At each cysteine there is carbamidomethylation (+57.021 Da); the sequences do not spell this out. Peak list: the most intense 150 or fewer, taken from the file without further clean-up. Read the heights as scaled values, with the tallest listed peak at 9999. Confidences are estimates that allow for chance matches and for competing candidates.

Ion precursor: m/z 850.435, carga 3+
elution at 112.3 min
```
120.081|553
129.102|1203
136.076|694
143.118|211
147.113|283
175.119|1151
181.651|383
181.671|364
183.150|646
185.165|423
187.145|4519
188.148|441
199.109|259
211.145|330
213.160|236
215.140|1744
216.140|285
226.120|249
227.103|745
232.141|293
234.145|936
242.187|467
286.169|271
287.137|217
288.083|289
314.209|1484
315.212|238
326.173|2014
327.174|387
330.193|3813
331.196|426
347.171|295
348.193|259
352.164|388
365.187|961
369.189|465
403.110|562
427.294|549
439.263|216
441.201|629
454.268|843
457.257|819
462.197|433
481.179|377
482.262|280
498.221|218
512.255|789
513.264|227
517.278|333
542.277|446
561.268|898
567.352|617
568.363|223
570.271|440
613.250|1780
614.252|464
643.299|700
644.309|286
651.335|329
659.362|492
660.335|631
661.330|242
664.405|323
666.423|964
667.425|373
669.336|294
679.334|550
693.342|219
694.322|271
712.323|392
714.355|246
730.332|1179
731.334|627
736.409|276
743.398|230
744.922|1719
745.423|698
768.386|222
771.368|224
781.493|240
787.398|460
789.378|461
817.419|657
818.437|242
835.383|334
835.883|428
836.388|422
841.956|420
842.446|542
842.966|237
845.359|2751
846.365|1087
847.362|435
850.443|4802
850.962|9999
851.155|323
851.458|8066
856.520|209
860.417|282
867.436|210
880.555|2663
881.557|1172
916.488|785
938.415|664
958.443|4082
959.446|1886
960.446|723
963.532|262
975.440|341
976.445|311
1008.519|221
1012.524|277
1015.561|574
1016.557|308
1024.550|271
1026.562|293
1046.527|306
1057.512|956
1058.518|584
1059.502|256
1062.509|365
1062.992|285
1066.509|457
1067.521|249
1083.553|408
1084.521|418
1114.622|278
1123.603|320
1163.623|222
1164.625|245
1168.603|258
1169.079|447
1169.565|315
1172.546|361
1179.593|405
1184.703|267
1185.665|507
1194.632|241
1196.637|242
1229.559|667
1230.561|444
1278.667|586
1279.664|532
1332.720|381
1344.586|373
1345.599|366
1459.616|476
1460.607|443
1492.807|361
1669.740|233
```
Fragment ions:
y1 +K 147.113
y2 +S 234.145
y3 +M 365.187
y4 +F 512.255
y5 +M 643.299
y6 +S 730.332
y7 +D 845.359
y8 +I 958.443
y9 +V 1057.512
y10 +D 1172.546
y11 +G 1229.559
y12 +D 1344.586
y13 +D 1459.616
y15 +PL 1669.740
y15^2+ 835.383
b2 +TI 215.140
b3 +V 314.209
b4 +L 427.294
b7 +KPE 781.493
b8 +V 880.555
b14 1492.807
y1-H2O 129.102
y6-H2O 712.323
a2 187.145
precursor^3+ 850.443
internal DDG 288.083
internal PEV 326.173
internal DDGD 403.110
internal PLDD 441.201
internal KPEV 454.268
internal DSMF 481.179
internal PLDDG 498.221
internal PLDDGD 613.250
internal PEVPLD 651.335
F immonium 120.081
a2 13C 188.148
b3 13C 315.212
internal PEV 13C 327.174
internal PLDDGD 13C 614.252
y6 13C 731.334
y15^2+ 13C 835.883
y15^2+ 13C2 836.388
y7 13C 846.365
y7 13C2 847.362
b8 13C 881.557
y8 13C 959.446
y8 13C2 960.446
y9 13C 1058.518
y11 13C 1230.561
y12 13C 1345.599
y13 13C 1460.607
Suggested sequence: TIVLKPEVPLDDGDVIDSMFMSK - almost certain, 99%
Modified residues: none
Molecular formula: C113H185N25O37S2
Bond coverage: 18 of 22
From protein: Isocitrate dehydrogenase [NADP] 2 (icd-2, O53611)
Position in protein: 209-231
Measured neutral mass: 2548.283 Da
Order taken from the database: T1-I2, K5-E7, P9-L10

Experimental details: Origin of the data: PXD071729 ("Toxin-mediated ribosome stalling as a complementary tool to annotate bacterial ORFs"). The sample derives from Mycobacterium tuberculosis H37Rv. The proteins underwent trypsin digestion. The experiment used Orbitrap Eclipse as its mass spectrometer.